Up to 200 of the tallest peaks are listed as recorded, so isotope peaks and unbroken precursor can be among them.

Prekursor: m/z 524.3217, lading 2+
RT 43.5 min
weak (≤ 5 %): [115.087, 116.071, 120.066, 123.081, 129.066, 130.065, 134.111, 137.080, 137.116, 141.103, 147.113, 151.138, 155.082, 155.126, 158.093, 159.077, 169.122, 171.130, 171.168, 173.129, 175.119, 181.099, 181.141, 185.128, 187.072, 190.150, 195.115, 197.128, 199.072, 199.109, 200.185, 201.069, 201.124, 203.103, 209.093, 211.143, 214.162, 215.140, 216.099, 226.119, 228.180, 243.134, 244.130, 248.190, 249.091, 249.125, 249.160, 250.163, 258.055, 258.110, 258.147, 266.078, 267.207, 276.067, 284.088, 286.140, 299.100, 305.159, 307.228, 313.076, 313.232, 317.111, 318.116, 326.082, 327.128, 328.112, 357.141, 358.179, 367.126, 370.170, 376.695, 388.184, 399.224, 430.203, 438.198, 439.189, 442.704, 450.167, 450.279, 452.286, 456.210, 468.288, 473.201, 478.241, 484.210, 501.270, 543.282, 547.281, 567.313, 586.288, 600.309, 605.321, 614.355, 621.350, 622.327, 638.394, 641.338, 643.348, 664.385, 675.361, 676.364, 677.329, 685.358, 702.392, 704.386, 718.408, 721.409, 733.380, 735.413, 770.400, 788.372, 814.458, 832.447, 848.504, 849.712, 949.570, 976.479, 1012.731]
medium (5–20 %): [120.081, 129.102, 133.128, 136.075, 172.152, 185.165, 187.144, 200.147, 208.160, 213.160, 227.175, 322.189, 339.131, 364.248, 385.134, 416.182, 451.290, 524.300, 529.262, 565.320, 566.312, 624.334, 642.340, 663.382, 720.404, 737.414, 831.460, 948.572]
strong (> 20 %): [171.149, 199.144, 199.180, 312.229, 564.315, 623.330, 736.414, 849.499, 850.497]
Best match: VVLIGDSGVGK[Label:2H(4)]
Match probability: 0.99
Other candidates: none
Calculated monoisotopic mass: 1046.6274 Da | Error: +1.4 ppm | Explained intensity: 58% | Bonds covered: 9 of 10 | Order not fixed by the main ion series: D6-S7
Assignments:
133.128	y1-H2O
134.111	y1-NH3
151.138	y1
171.149	a2
172.152	a2 M+1
185.165	int VL-CO
190.150	y2-H2O
199.144	b2
199.180	int LI-CO
200.147	b2 M+1
200.185	int LI-CO M+1
208.160	y2
213.160	int VL
214.162	int VL M+1
226.119	int SGV-H2O
227.175	int LI
228.180	int LI M+1
244.130	int SGV
286.140	int IGD
307.228	y3
312.229	b3
313.232	b3 M+1
317.111	int GDSG
318.116	int GDSG M+1
364.248	y4
399.224	int LIGD
566.312	y6
567.313	y6 M+1
605.321	y7-H2O
623.330	y7
624.334	y7 M+1
718.408	y8-H2O
736.414	y8
737.414	y8 M+1
849.499	y9
850.497	y9 M+1
948.572	y10
949.570	y10 M+1

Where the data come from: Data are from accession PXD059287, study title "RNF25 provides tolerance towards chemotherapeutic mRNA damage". In terms of species, the sample is from Homo sapiens. Sample conditions: strain: HAP1; material: cells; dose: 5 µM; time: 4 hours; extract: diGly (ubiquitin remnant) peptide enrichment. Digested with trypsin. Recorded with HCD fragmentation (instrument: Q Exactive Plus).